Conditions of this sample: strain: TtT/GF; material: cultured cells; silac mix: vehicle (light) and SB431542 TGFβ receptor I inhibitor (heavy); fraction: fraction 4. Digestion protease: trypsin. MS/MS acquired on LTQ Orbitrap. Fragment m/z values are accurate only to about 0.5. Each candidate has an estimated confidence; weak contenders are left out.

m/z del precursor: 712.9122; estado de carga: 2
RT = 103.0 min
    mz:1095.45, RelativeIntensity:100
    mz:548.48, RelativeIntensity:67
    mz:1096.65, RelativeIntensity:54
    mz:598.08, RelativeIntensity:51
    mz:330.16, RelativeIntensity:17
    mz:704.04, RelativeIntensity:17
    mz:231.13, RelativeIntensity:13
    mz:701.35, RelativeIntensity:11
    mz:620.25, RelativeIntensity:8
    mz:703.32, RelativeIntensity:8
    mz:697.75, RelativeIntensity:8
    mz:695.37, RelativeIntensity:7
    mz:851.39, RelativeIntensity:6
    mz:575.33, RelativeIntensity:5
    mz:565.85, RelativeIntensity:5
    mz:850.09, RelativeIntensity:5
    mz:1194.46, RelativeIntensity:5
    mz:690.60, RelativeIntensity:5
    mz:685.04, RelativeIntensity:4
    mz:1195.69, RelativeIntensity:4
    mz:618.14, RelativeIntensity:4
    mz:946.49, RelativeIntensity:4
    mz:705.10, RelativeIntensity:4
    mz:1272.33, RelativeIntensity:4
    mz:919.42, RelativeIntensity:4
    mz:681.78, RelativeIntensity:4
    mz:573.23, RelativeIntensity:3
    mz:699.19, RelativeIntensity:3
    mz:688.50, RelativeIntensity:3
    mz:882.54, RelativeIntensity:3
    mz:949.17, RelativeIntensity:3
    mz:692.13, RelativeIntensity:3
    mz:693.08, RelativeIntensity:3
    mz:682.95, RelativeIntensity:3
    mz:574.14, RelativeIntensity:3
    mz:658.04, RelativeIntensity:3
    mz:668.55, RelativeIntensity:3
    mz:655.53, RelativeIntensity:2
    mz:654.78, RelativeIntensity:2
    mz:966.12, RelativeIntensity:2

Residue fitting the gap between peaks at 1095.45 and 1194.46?
Delta = 99.01; match: valine (V) (residue mass 99.07).

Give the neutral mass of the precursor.
Evaluating 2 × (m/z − 1.00728) gives 1423.810 Da.

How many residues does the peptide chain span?
Residue count: 12.

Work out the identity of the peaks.
mz,ion
575.33,y5
851.39,y7 +EF
1095.45,y9 +PF
548.48,y9++
1194.46,y10 +V
598.08,y10++
231.13,b2 +TE
330.16,b3 +V
703.32,b6 +PFE
850.09,b7 +F
919.42,a8
704.04,p-H2O++

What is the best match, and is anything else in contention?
{"TEVPFEFPLLVK(+6)": "99%"}

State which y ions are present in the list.
y5, y7, y9 and y10.

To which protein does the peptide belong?
Vacuolar protein sorting-associated protein 26C (Vps26c, O35075), residues 89 to 100.

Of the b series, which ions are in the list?
b2, b3, b6 and b7.